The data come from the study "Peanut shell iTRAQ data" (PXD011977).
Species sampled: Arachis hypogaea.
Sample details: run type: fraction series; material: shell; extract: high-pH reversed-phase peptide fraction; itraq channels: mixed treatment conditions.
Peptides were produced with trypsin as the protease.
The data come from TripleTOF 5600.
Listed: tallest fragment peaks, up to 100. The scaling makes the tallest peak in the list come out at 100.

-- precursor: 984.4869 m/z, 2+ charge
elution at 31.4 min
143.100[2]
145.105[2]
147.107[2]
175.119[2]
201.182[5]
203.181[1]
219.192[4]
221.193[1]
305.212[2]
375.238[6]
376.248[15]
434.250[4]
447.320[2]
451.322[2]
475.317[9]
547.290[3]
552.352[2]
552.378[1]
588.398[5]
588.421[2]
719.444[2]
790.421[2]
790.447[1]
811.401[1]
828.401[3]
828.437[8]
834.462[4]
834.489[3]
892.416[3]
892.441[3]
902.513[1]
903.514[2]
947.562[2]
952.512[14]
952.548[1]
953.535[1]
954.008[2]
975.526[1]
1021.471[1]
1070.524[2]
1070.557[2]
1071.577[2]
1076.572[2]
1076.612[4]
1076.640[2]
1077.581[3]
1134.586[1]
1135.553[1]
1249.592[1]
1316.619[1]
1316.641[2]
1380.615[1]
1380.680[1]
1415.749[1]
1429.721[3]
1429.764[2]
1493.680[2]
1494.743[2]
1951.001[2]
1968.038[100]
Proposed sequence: (+304.21)-AVLMDLEPGTM(+15.99)DSIR
Match probability: 50%
Could also be: (+304.21)-AVLMDLEPGTM(+15.99)DSLR (50%)
These differ only by I and L, which have the same mass.
Precursor neutral mass: 1966.959 Da
Assigned peaks for the first candidate: 376.248 is b1; 952.512 is prec-CH4SO^2; 475.317 is b2; 375.238 is y3; 588.398 is b3; 834.462 is b5; 1076.612 is b7; 892.416 is y8; 305.212 is tag ion; 447.320 is a2; 175.119 is y1; 947.562 is b6; 719.444 is b4; 1493.680 is y13; 1380.615 is y12; 1316.619 is y12-CH4SO; 1249.592 is y11; 1021.471 is y9